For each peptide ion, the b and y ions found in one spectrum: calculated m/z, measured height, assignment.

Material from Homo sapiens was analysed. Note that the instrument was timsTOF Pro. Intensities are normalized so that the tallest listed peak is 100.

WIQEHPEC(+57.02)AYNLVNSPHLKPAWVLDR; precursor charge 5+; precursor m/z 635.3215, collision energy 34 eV
290.15 | 21% = y2
300.17 | 58% = b2
344.69 | 37% = y5^2
403.23 | 69% = y3
428.23 | 38% = b3
460.72 | 51% = b7^2
492.78 | 19% = y8^2
502.30 | 34% = y4
540.73 | 31% = b8^2
549.33 | 31% = y9^2
557.27 | 17% = b4
576.25 | 23% = b9^2
617.86 | 37% = y10^2
657.78 | 17% = b10^2
666.38 | 74% = y11^2
688.38 | 21% = y5
694.33 | 31% = b5
709.90 | 38% = y12^2
714.80 | 49% = b11^2
759.41 | 24% = y6
766.92 | 45% = y13^2
816.45 | 50% = y14^2
856.47 | 100% = y7
873.00 | 15% = y15^2
930.02 | 40% = y16^2
984.56 | 51% = y8
1038.47 | 7% = b17^2
1047.07 | 8% = y18^2
1080.46 | 16% = b8
1097.65 | 18% = y9
1151.49 | 16% = b9
1234.71 | 30% = y10
1331.76 | 16% = y11

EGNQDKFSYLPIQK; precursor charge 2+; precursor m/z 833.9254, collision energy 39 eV
275.17 | 50% = y2
301.11 | 7% = b3
388.26 | 14% = y3
429.17 | 8% = b4
485.31 | 100% = y4
544.20 | 23% = b5
598.39 | 23% = y5
672.29 | 12% = b6
761.46 | 8% = y6
819.36 | 25% = b7
848.49 | 43% = y7
906.40 | 10% = b8
995.56 | 10% = y8
1069.46 | 13% = b9
1123.65 | 17% = y9
1182.54 | 15% = b10
1238.68 | 3% = y10
1392.68 | 9% = b12
1520.74 | 7% = b13

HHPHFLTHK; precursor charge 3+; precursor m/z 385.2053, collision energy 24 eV
275.13 | 20% = b2
284.17 | 62% = y2
328.66 | 78% = b5^2
385.22 | 55% = y3
391.72 | 100% = y6^2
440.25 | 39% = y7^2
498.30 | 10% = y4
509.24 | 46% = b4
645.37 | 34% = y5
769.39 | 50% = b6
782.43 | 31% = y6